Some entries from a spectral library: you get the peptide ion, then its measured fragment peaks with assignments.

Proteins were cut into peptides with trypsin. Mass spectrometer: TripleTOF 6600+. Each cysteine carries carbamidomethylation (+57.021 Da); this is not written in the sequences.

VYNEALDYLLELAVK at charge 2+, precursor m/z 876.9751
1654.894	17
1492.816	8
1491.835	51
1479.736	7
1474.802	7
1470.861	7
1457.173	7
1445.305	7
1437.743	17
1426.673	17
1390.723	7
1377.781	25
1248.727	50
1221.555	17
1196.605	17
1192.081	17
1177.682	100
1176.694	33 = y10
1176.625	11
1167.695	17
1159.646	17 = y10-NH3
1091.462	17
1080.612	18
1064.619	67
1063.600	33 = y9
1055.558	17
998.461	19
968.432	17 = b8
949.566	17
948.589	25
819.447	17
814.422	17
739.344	17
699.315	17
673.425	25
673.324	17 = b6-NH3
672.426	17 = y6
637.248	17
577.255	17 = b5
532.237	17
529.310	8
529.268	8
527.293	17
506.222	42 = b4
498.259	8
498.215	8
479.237	17
458.862	17
449.234	17
407.158	25
377.173	17
281.048	17
278.114	17
263.139	33 = b2
244.091	25
237.117	8
236.150	33
235.147	33 = a2
185.161	8
185.117	17
159.092	8
159.060	8
Probability: 90%
Could also be: VYNEAIDYLLELAVK (prob. 10%)